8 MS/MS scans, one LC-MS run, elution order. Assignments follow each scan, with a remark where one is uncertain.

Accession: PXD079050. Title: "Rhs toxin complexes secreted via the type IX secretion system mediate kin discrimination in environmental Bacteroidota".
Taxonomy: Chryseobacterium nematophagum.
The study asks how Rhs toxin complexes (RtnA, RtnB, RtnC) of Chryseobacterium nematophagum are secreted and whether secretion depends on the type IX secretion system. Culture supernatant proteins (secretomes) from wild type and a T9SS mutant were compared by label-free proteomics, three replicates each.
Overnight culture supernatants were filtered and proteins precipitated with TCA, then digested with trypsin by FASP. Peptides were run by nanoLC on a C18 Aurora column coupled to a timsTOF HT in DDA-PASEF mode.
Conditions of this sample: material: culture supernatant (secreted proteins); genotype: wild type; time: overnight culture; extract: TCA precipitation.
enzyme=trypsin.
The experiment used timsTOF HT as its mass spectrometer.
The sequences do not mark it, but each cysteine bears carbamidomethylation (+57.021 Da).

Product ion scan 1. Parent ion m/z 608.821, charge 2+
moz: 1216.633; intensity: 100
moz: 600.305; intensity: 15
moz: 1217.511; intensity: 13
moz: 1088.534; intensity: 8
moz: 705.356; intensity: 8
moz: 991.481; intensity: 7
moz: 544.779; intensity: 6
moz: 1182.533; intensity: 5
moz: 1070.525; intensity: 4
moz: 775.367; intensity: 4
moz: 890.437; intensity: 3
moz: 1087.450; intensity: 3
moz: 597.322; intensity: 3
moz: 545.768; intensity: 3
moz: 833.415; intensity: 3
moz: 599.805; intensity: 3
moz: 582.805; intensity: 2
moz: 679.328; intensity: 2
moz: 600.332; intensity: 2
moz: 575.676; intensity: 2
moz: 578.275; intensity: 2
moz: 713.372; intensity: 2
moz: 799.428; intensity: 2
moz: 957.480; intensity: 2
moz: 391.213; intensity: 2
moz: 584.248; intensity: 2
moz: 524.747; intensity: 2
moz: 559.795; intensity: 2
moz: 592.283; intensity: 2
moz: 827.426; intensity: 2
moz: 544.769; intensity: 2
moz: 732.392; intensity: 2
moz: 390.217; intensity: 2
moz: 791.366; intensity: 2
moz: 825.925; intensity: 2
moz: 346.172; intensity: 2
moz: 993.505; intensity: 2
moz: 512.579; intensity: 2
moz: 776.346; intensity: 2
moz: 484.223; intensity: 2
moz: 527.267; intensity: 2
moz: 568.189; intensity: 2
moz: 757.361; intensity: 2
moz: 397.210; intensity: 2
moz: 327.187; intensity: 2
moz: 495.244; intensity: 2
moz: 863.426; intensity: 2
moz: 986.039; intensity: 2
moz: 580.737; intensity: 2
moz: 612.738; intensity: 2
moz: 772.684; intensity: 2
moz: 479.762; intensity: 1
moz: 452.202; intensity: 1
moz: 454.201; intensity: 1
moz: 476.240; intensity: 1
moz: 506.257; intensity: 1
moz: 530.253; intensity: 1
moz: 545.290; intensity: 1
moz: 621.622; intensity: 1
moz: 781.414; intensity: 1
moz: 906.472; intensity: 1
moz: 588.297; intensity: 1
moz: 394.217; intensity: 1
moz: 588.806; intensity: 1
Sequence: KPTGQSLN(deam)GSAR
Probability: 0.85
Peaks accounted for: 390.217: y4; 705.356: y7 +SLN(deam); 833.415: y8 +Q; 890.437: y9 +G; 991.481: y10 +T; 1088.534: y11 +P; 544.769: y11(2+); 827.426: b8; 1070.525: y11-H2O; 799.428: a8; 599.805: precursor-H2O(2+); 600.305: precursor-NH3(2+); 1216.633: precursor

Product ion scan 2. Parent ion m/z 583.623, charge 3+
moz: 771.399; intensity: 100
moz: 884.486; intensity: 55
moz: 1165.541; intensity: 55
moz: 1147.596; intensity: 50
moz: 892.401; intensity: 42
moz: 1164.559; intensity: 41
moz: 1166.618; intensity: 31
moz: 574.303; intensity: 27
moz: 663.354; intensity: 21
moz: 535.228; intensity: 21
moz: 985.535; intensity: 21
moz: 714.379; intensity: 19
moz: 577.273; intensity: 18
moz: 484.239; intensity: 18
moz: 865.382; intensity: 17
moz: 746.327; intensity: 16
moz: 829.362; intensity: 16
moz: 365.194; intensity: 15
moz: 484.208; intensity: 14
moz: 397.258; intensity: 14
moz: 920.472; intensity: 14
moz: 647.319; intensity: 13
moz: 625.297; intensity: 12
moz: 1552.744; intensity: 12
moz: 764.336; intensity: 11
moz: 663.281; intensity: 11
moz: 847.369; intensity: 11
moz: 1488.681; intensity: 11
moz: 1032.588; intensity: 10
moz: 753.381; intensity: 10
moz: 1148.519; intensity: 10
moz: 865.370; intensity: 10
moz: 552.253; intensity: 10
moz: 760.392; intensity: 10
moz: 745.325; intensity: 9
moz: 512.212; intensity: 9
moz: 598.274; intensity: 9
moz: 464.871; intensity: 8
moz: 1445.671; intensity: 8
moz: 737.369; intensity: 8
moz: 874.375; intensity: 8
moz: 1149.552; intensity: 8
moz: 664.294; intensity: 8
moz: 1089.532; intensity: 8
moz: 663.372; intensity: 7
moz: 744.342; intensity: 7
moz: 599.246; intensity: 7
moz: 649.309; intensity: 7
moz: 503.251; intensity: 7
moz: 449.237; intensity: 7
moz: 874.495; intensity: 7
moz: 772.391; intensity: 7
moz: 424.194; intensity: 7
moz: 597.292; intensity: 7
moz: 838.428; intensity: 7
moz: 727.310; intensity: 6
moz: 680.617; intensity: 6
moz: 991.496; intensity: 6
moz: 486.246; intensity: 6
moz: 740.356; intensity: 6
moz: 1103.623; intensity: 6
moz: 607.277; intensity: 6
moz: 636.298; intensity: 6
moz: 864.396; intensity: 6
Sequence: HPN(deam)GQQTTIGTSEHLK
Probability: 0.65
Competing matches: HPNGQ(deam)QTTIGTSEHLK (0.30)
Peaks accounted for for the first candidate: 397.258: y3 +HLK; 714.379: y6 +TSE; 771.399: y7 +G; 884.486: y8 +I; 985.535: y9 +T; 535.228: b5; 663.281: b6 +Q; 764.336: b7 +T; 865.382: b8 +T; 746.327: b7-H2O; 847.369: b8-H2O; 424.194: b8-H2O(2+)

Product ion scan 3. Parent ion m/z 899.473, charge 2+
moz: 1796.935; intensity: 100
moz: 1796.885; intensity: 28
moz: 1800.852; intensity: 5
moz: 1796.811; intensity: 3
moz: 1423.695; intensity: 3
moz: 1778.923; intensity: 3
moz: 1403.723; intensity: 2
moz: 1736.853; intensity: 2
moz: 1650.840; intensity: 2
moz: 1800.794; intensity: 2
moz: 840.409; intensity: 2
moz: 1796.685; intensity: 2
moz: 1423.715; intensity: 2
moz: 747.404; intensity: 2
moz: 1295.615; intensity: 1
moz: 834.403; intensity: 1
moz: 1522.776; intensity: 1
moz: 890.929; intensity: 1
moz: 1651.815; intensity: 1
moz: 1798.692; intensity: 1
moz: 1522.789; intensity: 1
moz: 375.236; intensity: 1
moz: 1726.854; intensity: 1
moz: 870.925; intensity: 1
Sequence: FKVKEN(deam)SNFTAELAAK
Probability: 0.85
Peaks accounted for: 1295.615: y12; 1423.715: y13 +K; 1522.776: y14 +V; 1650.840: y15 +K; 375.236: b3 +FKV; 747.404: b6 +KEN(deam); 1651.815: b15

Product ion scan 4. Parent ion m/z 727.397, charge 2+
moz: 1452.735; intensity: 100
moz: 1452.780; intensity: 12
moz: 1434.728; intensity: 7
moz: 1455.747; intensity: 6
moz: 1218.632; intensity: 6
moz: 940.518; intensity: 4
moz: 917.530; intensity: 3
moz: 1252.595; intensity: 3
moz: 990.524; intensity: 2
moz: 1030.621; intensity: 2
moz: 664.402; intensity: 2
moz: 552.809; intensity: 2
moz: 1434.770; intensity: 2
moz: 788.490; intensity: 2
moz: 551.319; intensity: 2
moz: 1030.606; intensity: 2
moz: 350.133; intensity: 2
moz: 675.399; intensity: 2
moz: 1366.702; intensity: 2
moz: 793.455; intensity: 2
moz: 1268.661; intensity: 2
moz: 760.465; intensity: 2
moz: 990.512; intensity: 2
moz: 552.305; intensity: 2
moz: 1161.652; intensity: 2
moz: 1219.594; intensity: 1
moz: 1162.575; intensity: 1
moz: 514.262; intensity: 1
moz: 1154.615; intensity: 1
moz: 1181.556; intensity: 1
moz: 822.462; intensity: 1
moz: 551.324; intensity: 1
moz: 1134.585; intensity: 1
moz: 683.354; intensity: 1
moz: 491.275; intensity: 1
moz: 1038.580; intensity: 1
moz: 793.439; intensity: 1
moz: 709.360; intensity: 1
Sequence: GKNN(deam)VFQ(deam)IGLAYK
Probability: 0.70
Competing matches: GKN(deam)NVFQ(deam)IGLAYK (0.10)
Peaks accounted for for the first candidate: 551.319: y5; 664.402: y6 +I; 793.439: y7 +Q(deam); 940.518: y8 +F; 1154.615: y10 +N(deam)V; 1268.661: y11 +N; 514.262: b5

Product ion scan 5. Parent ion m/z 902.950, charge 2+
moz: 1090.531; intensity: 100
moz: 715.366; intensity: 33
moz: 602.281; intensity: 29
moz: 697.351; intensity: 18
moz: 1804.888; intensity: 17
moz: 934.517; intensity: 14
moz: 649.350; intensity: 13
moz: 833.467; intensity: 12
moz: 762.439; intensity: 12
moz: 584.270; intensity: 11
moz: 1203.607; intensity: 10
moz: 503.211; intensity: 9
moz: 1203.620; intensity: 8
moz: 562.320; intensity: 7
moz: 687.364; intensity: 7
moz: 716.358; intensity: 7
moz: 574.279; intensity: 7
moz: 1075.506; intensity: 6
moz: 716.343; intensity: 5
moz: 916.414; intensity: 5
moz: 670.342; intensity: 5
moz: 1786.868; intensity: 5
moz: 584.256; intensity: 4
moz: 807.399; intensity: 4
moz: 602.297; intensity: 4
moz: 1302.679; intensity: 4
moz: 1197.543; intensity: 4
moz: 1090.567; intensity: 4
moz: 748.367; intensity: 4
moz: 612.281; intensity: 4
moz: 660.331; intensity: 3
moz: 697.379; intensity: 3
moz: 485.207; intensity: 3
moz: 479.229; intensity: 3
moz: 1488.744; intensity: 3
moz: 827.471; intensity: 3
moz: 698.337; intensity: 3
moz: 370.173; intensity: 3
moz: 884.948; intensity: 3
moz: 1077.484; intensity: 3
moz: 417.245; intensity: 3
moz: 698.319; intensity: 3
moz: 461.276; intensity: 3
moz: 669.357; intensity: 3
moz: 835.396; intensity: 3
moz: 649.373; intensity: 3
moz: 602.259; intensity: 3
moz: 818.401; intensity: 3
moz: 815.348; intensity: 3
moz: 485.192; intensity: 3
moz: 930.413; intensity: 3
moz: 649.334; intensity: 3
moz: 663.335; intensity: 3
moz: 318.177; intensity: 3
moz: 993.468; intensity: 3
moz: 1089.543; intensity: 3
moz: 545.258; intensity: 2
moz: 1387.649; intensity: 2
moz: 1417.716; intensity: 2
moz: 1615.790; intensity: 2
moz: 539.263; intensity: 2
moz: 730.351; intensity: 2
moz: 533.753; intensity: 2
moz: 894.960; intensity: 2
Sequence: SQTADVIPWFNQ(deam)VGGGK
Probability: 0.60
Competing matches: SQTADVIPWFN(deam)QVGGGK (0.40)
Peaks accounted for for the first candidate: 318.177: y4; 417.245: y5 +V; 660.331: y7 +NQ(deam); 807.399: y8 +F; 993.468: y9 +W; 1090.531: y10 +P; 1203.620: y11 +I; 1302.679: y12 +V; 1417.716: y13 +D; 1488.744: y14 +A; 503.211: b5; 602.281: b6 +V; 715.366: b7 +I; 370.173: b4-H2O; 485.192: b5-H2O; 584.270: b6-H2O; 697.351: b7-H2O; 698.337: b7-NH3; 574.279: a6; 687.364: a7; 1804.888: precursor

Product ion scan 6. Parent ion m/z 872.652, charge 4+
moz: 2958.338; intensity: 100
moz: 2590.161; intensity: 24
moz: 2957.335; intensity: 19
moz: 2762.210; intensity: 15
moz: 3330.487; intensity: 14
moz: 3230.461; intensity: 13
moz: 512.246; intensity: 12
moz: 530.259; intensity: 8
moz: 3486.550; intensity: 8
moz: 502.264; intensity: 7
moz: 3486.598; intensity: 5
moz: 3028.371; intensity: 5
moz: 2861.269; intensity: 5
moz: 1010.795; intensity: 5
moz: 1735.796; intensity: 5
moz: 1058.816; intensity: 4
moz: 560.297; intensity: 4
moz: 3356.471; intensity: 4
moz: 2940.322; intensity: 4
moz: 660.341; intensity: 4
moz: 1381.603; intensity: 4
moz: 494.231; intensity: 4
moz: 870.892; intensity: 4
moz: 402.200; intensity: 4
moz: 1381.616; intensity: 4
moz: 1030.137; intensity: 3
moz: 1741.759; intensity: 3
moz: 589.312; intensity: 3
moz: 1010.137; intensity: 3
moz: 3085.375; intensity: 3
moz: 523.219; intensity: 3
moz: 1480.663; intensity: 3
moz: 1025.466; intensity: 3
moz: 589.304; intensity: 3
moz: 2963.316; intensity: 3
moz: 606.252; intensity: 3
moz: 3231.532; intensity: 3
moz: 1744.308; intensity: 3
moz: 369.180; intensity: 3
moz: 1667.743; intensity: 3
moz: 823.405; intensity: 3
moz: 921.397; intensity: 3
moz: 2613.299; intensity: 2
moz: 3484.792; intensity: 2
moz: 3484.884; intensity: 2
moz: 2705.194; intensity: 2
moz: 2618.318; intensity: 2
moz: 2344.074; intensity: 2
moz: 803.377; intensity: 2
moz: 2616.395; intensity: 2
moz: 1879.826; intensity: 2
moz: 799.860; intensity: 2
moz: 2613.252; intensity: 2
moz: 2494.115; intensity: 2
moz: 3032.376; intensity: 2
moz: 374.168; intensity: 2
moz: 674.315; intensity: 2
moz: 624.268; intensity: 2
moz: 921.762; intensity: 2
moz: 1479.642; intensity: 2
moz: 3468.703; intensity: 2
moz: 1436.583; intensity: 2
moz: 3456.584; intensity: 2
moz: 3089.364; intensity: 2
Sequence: GVTGSGAPVGDPFDIDYVAHEMGHQFGAN(deam)HTFR
Probability: 0.80
Peaks accounted for: 560.297: y4; 803.377: y7 +GAN(deam); 870.892: y15(2+); 2590.161: y22; 2705.194: y23 +D; 2762.210: y24 +G; 1381.603: y24(2+); 921.397: y24(3+); 2861.269: y25 +V; 2958.338: y26 +P; 3230.461: y30; 402.200: b5; 530.259: b7 +GA; 2940.322: y26-H2O; 512.246: b7-H2O; 502.264: a7; 369.180: int PVGD

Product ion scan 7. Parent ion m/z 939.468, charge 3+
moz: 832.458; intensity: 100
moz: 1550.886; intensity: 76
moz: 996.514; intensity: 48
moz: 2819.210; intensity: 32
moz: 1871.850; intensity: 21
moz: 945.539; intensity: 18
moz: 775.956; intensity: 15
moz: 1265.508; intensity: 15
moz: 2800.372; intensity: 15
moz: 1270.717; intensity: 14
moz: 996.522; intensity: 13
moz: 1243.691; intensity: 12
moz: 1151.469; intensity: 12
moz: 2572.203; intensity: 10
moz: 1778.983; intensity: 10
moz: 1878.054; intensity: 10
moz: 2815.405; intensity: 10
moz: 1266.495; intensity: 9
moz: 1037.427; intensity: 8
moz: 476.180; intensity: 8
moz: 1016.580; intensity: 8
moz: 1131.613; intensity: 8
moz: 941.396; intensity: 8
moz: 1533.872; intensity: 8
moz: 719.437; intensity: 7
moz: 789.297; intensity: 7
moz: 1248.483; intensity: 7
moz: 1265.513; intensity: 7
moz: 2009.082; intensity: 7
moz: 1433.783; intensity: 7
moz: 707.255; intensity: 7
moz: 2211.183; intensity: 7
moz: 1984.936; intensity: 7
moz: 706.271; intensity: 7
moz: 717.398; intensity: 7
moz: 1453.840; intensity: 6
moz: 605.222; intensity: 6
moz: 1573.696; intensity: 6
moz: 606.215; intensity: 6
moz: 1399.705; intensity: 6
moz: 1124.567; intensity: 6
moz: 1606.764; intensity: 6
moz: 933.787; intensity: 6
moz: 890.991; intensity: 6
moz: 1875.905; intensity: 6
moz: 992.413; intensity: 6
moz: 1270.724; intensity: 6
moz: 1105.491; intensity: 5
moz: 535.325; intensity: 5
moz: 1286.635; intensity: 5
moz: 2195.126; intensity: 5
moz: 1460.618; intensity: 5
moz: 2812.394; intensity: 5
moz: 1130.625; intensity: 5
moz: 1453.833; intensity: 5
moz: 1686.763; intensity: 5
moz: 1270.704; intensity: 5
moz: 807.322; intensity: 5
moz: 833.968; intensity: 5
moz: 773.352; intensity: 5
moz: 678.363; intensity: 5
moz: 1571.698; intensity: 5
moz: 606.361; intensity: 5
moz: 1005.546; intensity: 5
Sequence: TCDVETTMVNN(deam)PPLINALPTYNIPK
Probability: 0.75
Competing matches: TCDVETTMVNNPPLINALPTYNIPK with an M+1 precursor (0.20)
Peaks accounted for for the first candidate: 832.458: y7; 945.539: y8 +L; 1016.580: y9 +A; 1130.625: y10 +N; 1243.691: y11 +I; 1453.840: y13 +PL; 1550.886: y14 +P; 775.956: y14(2+); 1005.546: y18(2+); 476.180: b4; 605.222: b5 +E; 706.271: b6 +T; 807.322: b7 +T; 1037.427: b9 +MV; 1151.469: b10 +N; 1266.495: b11 +N(deam); 1460.618: b13 +PP; 1573.696: b14 +L; 1686.763: b15 +I; 1871.850: b17 +NA; 1984.936: b18 +L; 717.398: y6-H2O; 1533.872: y14-NH3; 996.522: y18-H2O(2+); 2195.126: y20-NH3; 789.297: b7-H2O; 1248.483: b11-H2O; 933.787: precursor-NH3(3+); 535.325: int PPLIN; 606.361: int PPLINA

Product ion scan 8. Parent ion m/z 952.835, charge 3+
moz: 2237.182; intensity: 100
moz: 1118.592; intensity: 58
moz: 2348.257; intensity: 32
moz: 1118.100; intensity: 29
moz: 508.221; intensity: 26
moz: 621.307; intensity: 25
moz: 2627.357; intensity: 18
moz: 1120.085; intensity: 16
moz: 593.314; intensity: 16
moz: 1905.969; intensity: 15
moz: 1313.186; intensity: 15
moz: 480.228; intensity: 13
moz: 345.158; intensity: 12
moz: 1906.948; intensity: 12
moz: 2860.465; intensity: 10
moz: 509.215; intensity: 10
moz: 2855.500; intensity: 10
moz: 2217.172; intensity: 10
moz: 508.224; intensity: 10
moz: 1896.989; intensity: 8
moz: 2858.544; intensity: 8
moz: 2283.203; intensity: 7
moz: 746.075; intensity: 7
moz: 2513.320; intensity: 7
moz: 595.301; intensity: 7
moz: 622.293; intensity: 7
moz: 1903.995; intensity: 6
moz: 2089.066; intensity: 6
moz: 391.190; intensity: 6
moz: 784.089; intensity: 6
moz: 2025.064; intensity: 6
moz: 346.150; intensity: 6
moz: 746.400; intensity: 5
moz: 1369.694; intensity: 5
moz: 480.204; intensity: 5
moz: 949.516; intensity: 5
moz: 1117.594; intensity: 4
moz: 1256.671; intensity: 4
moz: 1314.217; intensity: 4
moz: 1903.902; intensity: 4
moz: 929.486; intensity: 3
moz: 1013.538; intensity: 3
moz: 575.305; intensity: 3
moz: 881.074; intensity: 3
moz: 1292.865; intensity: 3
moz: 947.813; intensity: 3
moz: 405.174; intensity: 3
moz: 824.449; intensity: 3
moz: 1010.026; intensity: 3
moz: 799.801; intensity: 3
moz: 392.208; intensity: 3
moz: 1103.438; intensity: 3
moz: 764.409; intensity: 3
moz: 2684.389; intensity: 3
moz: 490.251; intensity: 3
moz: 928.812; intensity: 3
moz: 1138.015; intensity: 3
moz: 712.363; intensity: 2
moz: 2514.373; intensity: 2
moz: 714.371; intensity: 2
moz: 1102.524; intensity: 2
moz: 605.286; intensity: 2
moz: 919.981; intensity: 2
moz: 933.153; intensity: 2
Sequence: MVNYIPIEGMVSQNVLNKIHN(deam)IEAK with an M+1 precursor
Probability: 0.85
Peaks accounted for: 575.305: y5; 712.363: y6 +H; 919.981: y16(2+); 2025.064: y18 +EG; 1118.100: y20(2+) +PI; 2348.257: y21 +I; 1313.186: y23(2+) +NY; 345.158: b3 +MVN; 508.221: b4 +Y; 621.307: b5 +I; 2217.172: y20-H2O; 480.228: a4; 593.314: a5